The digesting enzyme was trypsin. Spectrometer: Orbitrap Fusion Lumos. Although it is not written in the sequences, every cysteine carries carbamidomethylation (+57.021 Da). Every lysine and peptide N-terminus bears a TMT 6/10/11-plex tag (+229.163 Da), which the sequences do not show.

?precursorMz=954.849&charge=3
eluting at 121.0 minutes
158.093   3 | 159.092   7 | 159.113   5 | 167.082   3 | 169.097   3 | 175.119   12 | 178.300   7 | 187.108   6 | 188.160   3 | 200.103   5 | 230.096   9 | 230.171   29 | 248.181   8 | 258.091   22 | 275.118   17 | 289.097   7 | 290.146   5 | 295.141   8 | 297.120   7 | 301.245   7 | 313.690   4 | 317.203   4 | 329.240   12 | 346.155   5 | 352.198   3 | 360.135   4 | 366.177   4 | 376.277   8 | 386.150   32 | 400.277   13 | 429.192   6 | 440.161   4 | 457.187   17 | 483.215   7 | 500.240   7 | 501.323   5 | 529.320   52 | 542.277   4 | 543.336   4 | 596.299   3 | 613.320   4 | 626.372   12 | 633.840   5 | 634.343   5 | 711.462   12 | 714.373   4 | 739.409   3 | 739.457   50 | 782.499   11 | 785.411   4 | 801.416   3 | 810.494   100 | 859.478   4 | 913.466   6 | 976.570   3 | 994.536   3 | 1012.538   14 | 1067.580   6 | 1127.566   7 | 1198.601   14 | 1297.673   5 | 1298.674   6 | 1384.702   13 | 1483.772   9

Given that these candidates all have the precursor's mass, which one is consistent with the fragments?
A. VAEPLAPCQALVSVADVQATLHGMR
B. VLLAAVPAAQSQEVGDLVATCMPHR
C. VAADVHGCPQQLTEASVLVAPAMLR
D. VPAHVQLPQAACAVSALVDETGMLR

The answer is VAEPLAPCQALVSVADVQATLHGMR, option A. Ion matches (b and y): 19 for A, 2 for B, 3 for C and 3 for D.

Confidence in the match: confident
Explained peaks: [(158.093, "y1-NH3"), (159.113, "internal-VS-CO"), (169.097, "internal-AP"), (175.119, "y1"), (187.108, "internal-VS"), (200.103, "internal-QA"), (230.096, "internal-PC-CO"), (230.171, "intact tag"), (258.091, "internal-PC"), (289.097, "internal-CQ"), (301.245, "a1"), (329.240, "b1"), (346.155, "y3-NH3"), (352.198, "internal-TLH"), (360.135, "internal-CQA"), (386.150, "internal-PCQ"), (400.277, "b2"), (457.187, "internal-APCQ"), (483.215, "y4-NH3"), (500.240, "y4"), (501.323, "a3"), (529.320, "b3"), (596.299, "y5-NH3"), (613.320, "y5"), (626.372, "b4"), (711.462, "a5"), (714.373, "y6"), (739.457, "b5"), (782.499, "a6"), (785.411, "y7"), (810.494, "b6"), (913.466, "y8"), (994.536, "y9-H2O"), (1012.538, "y9"), (1067.580, "b8"), (1127.566, "y10"), (1198.601, "y11"), (1297.673, "y12"), (1298.674, "y12 isotope"), (1384.702, "y13"), (1483.772, "y14")]